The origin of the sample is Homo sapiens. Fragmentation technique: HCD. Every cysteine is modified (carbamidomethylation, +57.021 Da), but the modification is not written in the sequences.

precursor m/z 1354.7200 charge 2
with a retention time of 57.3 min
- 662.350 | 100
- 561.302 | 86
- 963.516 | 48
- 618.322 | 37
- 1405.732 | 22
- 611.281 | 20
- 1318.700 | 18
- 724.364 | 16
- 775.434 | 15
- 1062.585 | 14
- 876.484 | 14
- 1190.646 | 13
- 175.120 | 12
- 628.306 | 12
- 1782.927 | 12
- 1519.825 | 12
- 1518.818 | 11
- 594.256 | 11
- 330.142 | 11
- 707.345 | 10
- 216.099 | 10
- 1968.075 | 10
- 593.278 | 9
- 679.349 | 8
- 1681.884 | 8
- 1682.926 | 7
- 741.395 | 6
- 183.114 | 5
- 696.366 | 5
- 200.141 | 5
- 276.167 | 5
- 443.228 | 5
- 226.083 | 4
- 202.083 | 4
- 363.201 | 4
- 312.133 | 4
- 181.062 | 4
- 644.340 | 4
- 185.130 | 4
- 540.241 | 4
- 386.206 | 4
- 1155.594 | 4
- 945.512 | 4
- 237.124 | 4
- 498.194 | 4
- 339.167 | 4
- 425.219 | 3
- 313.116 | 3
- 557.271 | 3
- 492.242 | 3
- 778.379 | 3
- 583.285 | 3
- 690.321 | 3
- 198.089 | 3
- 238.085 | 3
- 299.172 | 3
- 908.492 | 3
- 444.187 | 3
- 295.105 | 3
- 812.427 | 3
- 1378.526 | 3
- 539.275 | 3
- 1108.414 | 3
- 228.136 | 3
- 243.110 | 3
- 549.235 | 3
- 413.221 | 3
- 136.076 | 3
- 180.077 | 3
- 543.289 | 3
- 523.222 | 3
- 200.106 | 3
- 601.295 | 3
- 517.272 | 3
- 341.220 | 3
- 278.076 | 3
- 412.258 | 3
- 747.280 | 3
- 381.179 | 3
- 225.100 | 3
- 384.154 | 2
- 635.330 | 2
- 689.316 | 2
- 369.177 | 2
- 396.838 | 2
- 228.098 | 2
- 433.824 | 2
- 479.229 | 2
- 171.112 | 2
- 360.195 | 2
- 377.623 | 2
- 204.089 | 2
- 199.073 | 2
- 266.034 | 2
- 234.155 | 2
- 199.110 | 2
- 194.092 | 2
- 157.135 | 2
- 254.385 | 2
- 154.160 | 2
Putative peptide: IANSQNILATYLSGAQVSTITPTSTR at M+1
Match confidence: 90%
Runners-up: none in contention
Backbone bonds with an ion: 20 of 25 | Protein: Prolow-density lipoprotein receptor-related protein 1 (LRP1, Q07954) | Location: 203-228 | Taxon: Homo sapiens | Neutral mass: 2707.425 Da (M+1 peak)
Ions assigned: Y immonium = 136.076, a2 = 157.135, TP-CO internal = 171.112, y1 = 175.120, b2 = 185.130, SQ-H2O internal = 198.089, TP internal = 199.110, NI-CO internal = 200.141, NS internal = 202.083, SQ internal = 216.099, NI internal = 228.136, QN internal = 243.110, y2 = 276.167, b3 = 299.172, NSQ-H2O internal = 312.133, NSQ internal = 330.142, NIL internal = 341.220, y3 = 363.201, b4-NH3 = 369.177, b4 = 386.206, NILA internal = 412.258, SQNI internal = 443.228, NSQN internal = 444.187, y5-H2O = 543.289, y5 = 561.302, b6-NH3 = 611.281, b6 = 628.306, y6-H2O = 644.340, y6 = 662.350, b7-NH3 = 724.364, b7 = 741.395, y7 = 775.434, y8 = 876.484, b9-NH3 = 908.492, y9-H2O = 945.512, y9 = 963.516, y10 = 1062.585, y11 = 1190.646, y13 = 1318.700, y14 = 1405.732, y15 = 1518.818, y15 iso1 = 1519.825, y16 = 1681.884, y17 = 1782.927